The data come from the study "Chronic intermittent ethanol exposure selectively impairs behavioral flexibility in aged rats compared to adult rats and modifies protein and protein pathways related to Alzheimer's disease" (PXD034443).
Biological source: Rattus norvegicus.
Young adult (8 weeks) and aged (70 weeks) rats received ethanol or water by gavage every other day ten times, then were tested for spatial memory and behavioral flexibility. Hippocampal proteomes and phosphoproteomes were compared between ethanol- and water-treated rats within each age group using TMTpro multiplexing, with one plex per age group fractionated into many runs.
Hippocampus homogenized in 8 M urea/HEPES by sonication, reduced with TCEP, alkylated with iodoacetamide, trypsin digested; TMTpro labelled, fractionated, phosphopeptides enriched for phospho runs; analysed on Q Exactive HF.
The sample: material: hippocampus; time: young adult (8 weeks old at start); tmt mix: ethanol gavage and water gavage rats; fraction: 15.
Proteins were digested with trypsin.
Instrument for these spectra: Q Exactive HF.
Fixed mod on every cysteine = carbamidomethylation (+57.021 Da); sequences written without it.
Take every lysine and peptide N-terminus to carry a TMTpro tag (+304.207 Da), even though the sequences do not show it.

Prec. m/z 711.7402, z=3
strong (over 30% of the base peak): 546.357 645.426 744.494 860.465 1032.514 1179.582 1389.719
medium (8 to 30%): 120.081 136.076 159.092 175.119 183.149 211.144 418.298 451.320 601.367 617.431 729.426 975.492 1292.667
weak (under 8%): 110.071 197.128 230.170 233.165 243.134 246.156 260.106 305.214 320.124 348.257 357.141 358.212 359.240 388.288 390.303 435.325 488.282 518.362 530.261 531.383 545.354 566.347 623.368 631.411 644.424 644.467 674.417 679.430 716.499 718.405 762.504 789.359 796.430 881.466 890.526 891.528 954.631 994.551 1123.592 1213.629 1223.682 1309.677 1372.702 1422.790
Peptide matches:
* LQVVPLFGDMQIELAR (0.99)
Molecular formula: C91[13C]7H162N22[15N]2O26S
Matched intensity: 85%
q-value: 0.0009
Order not shown by the fragments: none
What each peak is:
  120.081 imm. F
  175.119 y1
  183.149 PL-CO internal
  197.128 VP internal
  211.144 PL internal
  243.134 IE internal
  246.156 y2
  260.106 MQ internal
  305.214 whole tag
  320.124 FGD internal
  358.212 PLF internal
  359.240 y3
  390.303 a1
  418.298 b1
  488.282 y4
  518.362 a2
  530.261 PLFGD internal
  546.357 b2
  601.367 y5
  617.431 a3
  645.426 b3
  716.499 a4
  729.426 y6
  744.494 b4
  860.465 y7
  954.631 b6
  975.492 y8
  1032.514 y9
  1179.582 y10
  1292.667 y11
  1372.702 y12-NH3
  1389.719 y12